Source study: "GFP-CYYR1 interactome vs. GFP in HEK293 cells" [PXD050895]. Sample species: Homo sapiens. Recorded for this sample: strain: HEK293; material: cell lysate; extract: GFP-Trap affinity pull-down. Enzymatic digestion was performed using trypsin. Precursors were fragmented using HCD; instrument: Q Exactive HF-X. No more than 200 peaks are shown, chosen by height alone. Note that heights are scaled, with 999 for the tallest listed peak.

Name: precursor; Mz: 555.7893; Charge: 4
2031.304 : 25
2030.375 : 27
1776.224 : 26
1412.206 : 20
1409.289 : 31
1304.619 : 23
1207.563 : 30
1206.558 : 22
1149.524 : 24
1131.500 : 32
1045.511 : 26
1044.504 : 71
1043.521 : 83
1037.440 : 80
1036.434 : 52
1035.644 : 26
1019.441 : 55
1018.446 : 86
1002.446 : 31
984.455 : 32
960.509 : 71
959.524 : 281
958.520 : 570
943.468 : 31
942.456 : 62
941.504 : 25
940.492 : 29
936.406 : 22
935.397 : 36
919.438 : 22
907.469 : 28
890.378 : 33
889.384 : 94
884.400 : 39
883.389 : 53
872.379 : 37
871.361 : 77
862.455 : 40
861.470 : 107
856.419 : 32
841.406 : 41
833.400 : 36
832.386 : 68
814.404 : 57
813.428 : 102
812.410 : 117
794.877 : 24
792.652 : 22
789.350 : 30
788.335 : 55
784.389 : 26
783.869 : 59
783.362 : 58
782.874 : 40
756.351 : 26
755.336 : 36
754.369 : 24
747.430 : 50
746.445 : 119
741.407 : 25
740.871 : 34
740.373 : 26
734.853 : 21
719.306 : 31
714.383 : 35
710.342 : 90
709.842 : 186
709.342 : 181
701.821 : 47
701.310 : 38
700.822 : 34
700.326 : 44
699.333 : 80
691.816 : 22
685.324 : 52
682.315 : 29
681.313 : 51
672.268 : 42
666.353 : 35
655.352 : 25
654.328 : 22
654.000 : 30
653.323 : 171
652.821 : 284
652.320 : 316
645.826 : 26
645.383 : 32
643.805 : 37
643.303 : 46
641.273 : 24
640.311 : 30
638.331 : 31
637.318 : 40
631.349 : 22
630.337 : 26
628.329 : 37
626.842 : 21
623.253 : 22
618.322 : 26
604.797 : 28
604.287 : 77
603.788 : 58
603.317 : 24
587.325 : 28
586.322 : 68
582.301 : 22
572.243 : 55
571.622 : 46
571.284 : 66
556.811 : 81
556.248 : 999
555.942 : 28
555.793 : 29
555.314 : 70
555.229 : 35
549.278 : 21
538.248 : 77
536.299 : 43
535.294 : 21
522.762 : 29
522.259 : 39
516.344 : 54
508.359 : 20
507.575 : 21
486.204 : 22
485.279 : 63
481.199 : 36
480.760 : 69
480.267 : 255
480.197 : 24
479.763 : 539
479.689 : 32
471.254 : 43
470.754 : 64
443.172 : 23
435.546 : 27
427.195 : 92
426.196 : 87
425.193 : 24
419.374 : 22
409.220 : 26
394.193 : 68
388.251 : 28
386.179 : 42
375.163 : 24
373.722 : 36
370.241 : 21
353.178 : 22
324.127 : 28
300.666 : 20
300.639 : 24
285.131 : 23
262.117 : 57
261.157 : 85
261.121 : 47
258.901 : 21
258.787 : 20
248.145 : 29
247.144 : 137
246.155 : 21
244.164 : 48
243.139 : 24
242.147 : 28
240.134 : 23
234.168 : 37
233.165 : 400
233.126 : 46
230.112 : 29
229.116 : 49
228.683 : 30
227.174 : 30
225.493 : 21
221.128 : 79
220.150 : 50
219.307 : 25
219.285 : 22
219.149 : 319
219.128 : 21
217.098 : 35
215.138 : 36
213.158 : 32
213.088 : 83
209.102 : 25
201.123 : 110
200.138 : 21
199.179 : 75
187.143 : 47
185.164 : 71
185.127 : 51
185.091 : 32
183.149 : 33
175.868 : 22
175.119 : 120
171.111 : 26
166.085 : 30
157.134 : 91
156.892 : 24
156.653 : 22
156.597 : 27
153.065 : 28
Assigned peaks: 388.251 (y3 +QIK) | 516.344 (y4 +K) | 645.383 (y5 +E) | 746.445 (y6 +T) | 373.722 (y6++) | 861.470 (y7 +D) | 958.520 (y8 +P) | 479.763 (y8++) | 536.299 (y9++ +L) | 638.331 (y11++ +CT) | 856.419 (y15++) | 571.284 (y15+++) | 654.000 (y17+++ +TF) | 261.157 (b2 +LF) | 832.386 (b7) | 1149.524 (b10 +ICT) | 370.241 (y3-H2O) | 940.492 (y8-H2O) | 470.754 (y8-H2O++) | 628.329 (b5-H2O) | 814.404 (b7-H2O) | 233.165 (a2) | 324.127 (internal-HAD) | 386.179 (internal-TFH) | 443.172 (internal-PDTE) | 234.168 (a2 M+1) | 471.254 (y8-H2O++ M+1) | 480.267 (y8++ M+1) | 571.622 (y15+++ M+1) | 959.524 (y8 M+1)
Plausible peptides:
#1 LFTFHADICTLPDTEKQIK - 0.99
Modified residues: none | Elemental formula: C101H158N24O30S | Theoretical neutral mass: 2219.1296 Da | Error: -0.7 ppm | Intensity explained: 26% | Bond coverage: 11 of 18 | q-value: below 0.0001 | Source protein: Albumin (ALB, P02769) | Location: 529-547 | Taxon: Bos taurus | Precursor neutral mass: 2219.128 Da | Order not shown by the fragments: L1-F2, T3-F4, H5-D7, C9-T10, Q17-K19